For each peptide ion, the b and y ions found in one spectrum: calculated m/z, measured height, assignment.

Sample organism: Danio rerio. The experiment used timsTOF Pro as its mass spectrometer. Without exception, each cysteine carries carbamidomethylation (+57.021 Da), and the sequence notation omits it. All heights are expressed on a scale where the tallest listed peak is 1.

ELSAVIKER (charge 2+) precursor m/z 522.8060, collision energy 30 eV
• Mz: 243.134, intensity: 0.021, ion: b2
• Mz: 304.162, intensity: 0.176, ion: y2
• Mz: 330.166, intensity: 0.017, ion: b3
• Mz: 401.203, intensity: 0.104, ion: b4
• Mz: 432.257, intensity: 0.428, ion: y3
• Mz: 500.271, intensity: 0.100, ion: b5
• Mz: 545.341, intensity: 1.000, ion: y4
• Mz: 644.409, intensity: 0.638, ion: y5
• Mz: 715.446, intensity: 0.229, ion: y6
• Mz: 741.451, intensity: 0.021, ion: b7
• Mz: 802.478, intensity: 0.812, ion: y7
• Mz: 915.562, intensity: 0.087, ion: y8

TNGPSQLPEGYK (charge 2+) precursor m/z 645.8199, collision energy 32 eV
• Mz: 216.098, intensity: 0.454, ion: b2
• Mz: 273.119, intensity: 0.231, ion: b3
• Mz: 310.176, intensity: 0.435, ion: y2
• Mz: 367.198, intensity: 0.491, ion: y3
• Mz: 370.172, intensity: 0.546, ion: b4
• Mz: 457.204, intensity: 0.222, ion: b5
• Mz: 496.240, intensity: 0.907, ion: y4
• Mz: 585.263, intensity: 0.380, ion: b6
• Mz: 593.293, intensity: 1.000, ion: y5
• Mz: 698.347, intensity: 0.315, ion: b7
• Mz: 706.377, intensity: 0.287, ion: y6
• Mz: 834.436, intensity: 0.259, ion: y7
• Mz: 921.468, intensity: 0.370, ion: y8
• Mz: 981.464, intensity: 0.398, ion: b10
• Mz: 1018.520, intensity: 0.111, ion: y9
• Mz: 1075.542, intensity: 0.083, ion: y10
• Mz: 1144.527, intensity: 0.176, ion: b11

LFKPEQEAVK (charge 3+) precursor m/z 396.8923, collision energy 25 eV
• Mz: 317.218, intensity: 0.720, ion: y3
• Mz: 400.711, intensity: 1.000, ion: y7^2
• Mz: 446.261, intensity: 0.463, ion: y4
• Mz: 464.759, intensity: 0.232, ion: y8^2
• Mz: 703.362, intensity: 0.256, ion: y6
• Mz: 800.415, intensity: 0.732, ion: y7

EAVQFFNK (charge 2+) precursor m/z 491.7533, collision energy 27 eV
• Mz: 261.156, intensity: 0.339, ion: y2
• Mz: 300.155, intensity: 0.026, ion: b3
• Mz: 408.224, intensity: 0.652, ion: y3
• Mz: 428.214, intensity: 0.145, ion: b4
• Mz: 555.293, intensity: 1.000, ion: y4
• Mz: 575.282, intensity: 0.043, ion: b5
• Mz: 683.351, intensity: 0.910, ion: y5
• Mz: 722.351, intensity: 0.026, ion: b6
• Mz: 782.420, intensity: 0.165, ion: y6
• Mz: 853.457, intensity: 0.110, ion: y7

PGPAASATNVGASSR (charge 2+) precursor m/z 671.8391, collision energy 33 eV
• Mz: 252.134, intensity: 0.143, ion: b3
• Mz: 323.171, intensity: 0.812, ion: b4
• Mz: 349.183, intensity: 0.286, ion: y3
• Mz: 394.208, intensity: 0.723, ion: b5
• Mz: 420.220, intensity: 0.085, ion: y4
• Mz: 477.242, intensity: 0.322, ion: y5
• Mz: 481.241, intensity: 0.777, ion: b6
• Mz: 552.278, intensity: 0.348, ion: b7
• Mz: 576.310, intensity: 0.312, ion: y6
• Mz: 653.325, intensity: 0.219, ion: b8
• Mz: 690.353, intensity: 0.763, ion: y7
• Mz: 767.368, intensity: 0.290, ion: b9
• Mz: 791.401, intensity: 0.384, ion: y8
• Mz: 862.438, intensity: 0.598, ion: y9
• Mz: 866.437, intensity: 0.049, ion: b10
• Mz: 923.458, intensity: 0.183, ion: b11
• Mz: 949.470, intensity: 1.000, ion: y10
• Mz: 994.495, intensity: 0.107, ion: b12
• Mz: 1020.507, intensity: 0.428, ion: y11
• Mz: 1091.544, intensity: 0.353, ion: y12
• Mz: 1168.559, intensity: 0.205, ion: b14
• Mz: 1188.597, intensity: 0.085, ion: y13
• Mz: 1245.618, intensity: 0.094, ion: y14

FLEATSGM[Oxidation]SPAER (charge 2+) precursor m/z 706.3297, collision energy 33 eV
• Mz: 261.160, intensity: 0.365, ion: b2
• Mz: 304.162, intensity: 0.269, ion: y2
• Mz: 375.199, intensity: 0.065, ion: y3
• Mz: 390.202, intensity: 0.500, ion: b3
• Mz: 461.239, intensity: 0.349, ion: b4
• Mz: 472.251, intensity: 1.000, ion: y4
• Mz: 559.283, intensity: 0.419, ion: y5
• Mz: 562.287, intensity: 0.048, ion: b5
• Mz: 649.319, intensity: 0.108, ion: b6
• Mz: 706.319, intensity: 0.570, ion: y6
• Mz: 706.341, intensity: 0.269, ion: b7
• Mz: 763.340, intensity: 0.473, ion: y7
• Mz: 850.372, intensity: 0.328, ion: y8
• Mz: 853.376, intensity: 0.237, ion: b8
• Mz: 940.408, intensity: 0.048, ion: b9
• Mz: 951.420, intensity: 0.376, ion: y9
• Mz: 1022.457, intensity: 0.339, ion: y10
• Mz: 1151.500, intensity: 0.145, ion: y11
• Mz: 1264.584, intensity: 0.290, ion: y12

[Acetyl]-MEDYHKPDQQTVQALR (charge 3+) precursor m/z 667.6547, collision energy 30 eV
• Mz: 288.203, intensity: 0.358, ion: y2
• Mz: 293.687, intensity: 0.372, ion: y5^2
• Mz: 303.101, intensity: 0.277, ion: b2
• Mz: 344.211, intensity: 0.518, ion: y6^2
• Mz: 359.240, intensity: 0.423, ion: y3
• Mz: 408.240, intensity: 0.423, ion: y7^2
• Mz: 418.128, intensity: 0.423, ion: b3
• Mz: 472.203, intensity: 0.401, ion: b7^2
• Mz: 472.270, intensity: 0.431, ion: y8^2
• Mz: 487.299, intensity: 1.000, ion: y4
• Mz: 529.716, intensity: 0.255, ion: b8^2
• Mz: 578.309, intensity: 0.365, ion: y10^2
• Mz: 581.191, intensity: 0.197, ion: b4
• Mz: 586.367, intensity: 0.467, ion: y5
• Mz: 593.745, intensity: 0.643, ion: b9^2
• Mz: 642.357, intensity: 0.643, ion: y11^2
• Mz: 657.775, intensity: 0.380, ion: b10^2
• Mz: 687.415, intensity: 0.795, ion: y6
• Mz: 708.298, intensity: 0.628, ion: b11^2
• Mz: 710.886, intensity: 0.701, ion: y12^2
• Mz: 718.250, intensity: 0.204, ion: b5
• Mz: 757.833, intensity: 0.182, ion: b12^2
• Mz: 792.418, intensity: 0.270, ion: y13^2
• Mz: 815.473, intensity: 0.277, ion: y7
• Mz: 821.862, intensity: 0.321, ion: b13^2
• Mz: 846.345, intensity: 0.153, ion: b6
• Mz: 849.932, intensity: 0.219, ion: y14^2
• Mz: 857.380, intensity: 0.146, ion: b14^2
• Mz: 913.923, intensity: 0.394, ion: b15^2
• Mz: 914.453, intensity: 0.555, ion: y15^2
• Mz: 943.398, intensity: 0.270, ion: b7
• Mz: 943.532, intensity: 0.182, ion: y8
• Mz: 1058.425, intensity: 0.117, ion: b8
• Mz: 1155.612, intensity: 0.066, ion: y10
• Mz: 1186.483, intensity: 0.175, ion: b9
• Mz: 1283.707, intensity: 0.270, ion: y11
• Mz: 1314.542, intensity: 0.139, ion: b10

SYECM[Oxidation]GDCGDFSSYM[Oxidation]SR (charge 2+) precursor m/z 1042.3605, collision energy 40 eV
• Mz: 251.103, intensity: 0.125, ion: b2
• Mz: 262.151, intensity: 0.514, ion: y2
• Mz: 380.145, intensity: 0.597, ion: b3
• Mz: 409.186, intensity: 0.681, ion: y3
• Mz: 540.176, intensity: 0.597, ion: b4
• Mz: 572.250, intensity: 1.000, ion: y4
• Mz: 659.282, intensity: 0.139, ion: y5
• Mz: 687.211, intensity: 0.250, ion: b5
• Mz: 744.233, intensity: 0.625, ion: b6
• Mz: 746.314, intensity: 0.708, ion: y6
• Mz: 859.260, intensity: 0.778, ion: b7
• Mz: 893.382, intensity: 0.500, ion: y7
• Mz: 1008.409, intensity: 0.542, ion: y8
• Mz: 1019.290, intensity: 0.264, ion: b8
• Mz: 1065.431, intensity: 0.139, ion: y9
• Mz: 1076.312, intensity: 0.319, ion: b9
• Mz: 1225.461, intensity: 0.153, ion: y10
• Mz: 1340.488, intensity: 0.528, ion: y11
• Mz: 1397.510, intensity: 0.278, ion: y12
• Mz: 1675.535, intensity: 0.472, ion: b14

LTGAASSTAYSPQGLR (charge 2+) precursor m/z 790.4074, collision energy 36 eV
• Mz: 272.160, intensity: 0.319, ion: b3
• Mz: 343.198, intensity: 0.428, ion: b4
• Mz: 345.224, intensity: 0.731, ion: y3
• Mz: 414.235, intensity: 0.899, ion: b5
• Mz: 473.283, intensity: 0.428, ion: y4
• Mz: 501.267, intensity: 0.160, ion: b6
• Mz: 570.336, intensity: 1.000, ion: y5
• Mz: 588.299, intensity: 0.361, ion: b7
• Mz: 657.368, intensity: 0.992, ion: y6
• Mz: 689.346, intensity: 0.546, ion: b8
• Mz: 760.384, intensity: 0.185, ion: b9
• Mz: 820.431, intensity: 0.521, ion: y7
• Mz: 891.468, intensity: 0.908, ion: y8
• Mz: 923.447, intensity: 0.168, ion: b10
• Mz: 992.516, intensity: 0.378, ion: y9
• Mz: 1010.479, intensity: 0.168, ion: b11
• Mz: 1079.548, intensity: 0.252, ion: y10
• Mz: 1166.580, intensity: 0.428, ion: y11
• Mz: 1237.617, intensity: 0.185, ion: y12
• Mz: 1308.654, intensity: 0.084, ion: y13
• Mz: 1365.676, intensity: 0.101, ion: y14

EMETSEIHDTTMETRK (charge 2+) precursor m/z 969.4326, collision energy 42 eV
• Mz: 303.214, intensity: 0.942, ion: y2
• Mz: 390.133, intensity: 0.615, ion: b3
• Mz: 404.262, intensity: 0.769, ion: y3
• Mz: 491.181, intensity: 0.212, ion: b4
• Mz: 533.304, intensity: 0.192, ion: y4
• Mz: 664.345, intensity: 0.385, ion: y5
• Mz: 765.392, intensity: 0.385, ion: y6
• Mz: 820.339, intensity: 0.769, ion: b7
• Mz: 866.440, intensity: 0.192, ion: y7
• Mz: 981.467, intensity: 1.000, ion: y8
• Mz: 1072.425, intensity: 0.404, ion: b9
• Mz: 1118.526, intensity: 0.519, ion: y9
• Mz: 1231.610, intensity: 0.442, ion: y10

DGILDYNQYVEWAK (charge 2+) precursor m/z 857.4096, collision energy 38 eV
• Mz: 286.140, intensity: 1.000, ion: b3
• Mz: 399.224, intensity: 0.522, ion: b4
• Mz: 404.229, intensity: 0.196, ion: y3
• Mz: 514.251, intensity: 0.196, ion: b5
• Mz: 533.272, intensity: 0.652, ion: y4
• Mz: 632.340, intensity: 0.457, ion: y5
• Mz: 677.314, intensity: 0.457, ion: b6
• Mz: 795.404, intensity: 0.978, ion: y6
• Mz: 919.416, intensity: 0.565, ion: b8
• Mz: 1315.595, intensity: 0.978, ion: y10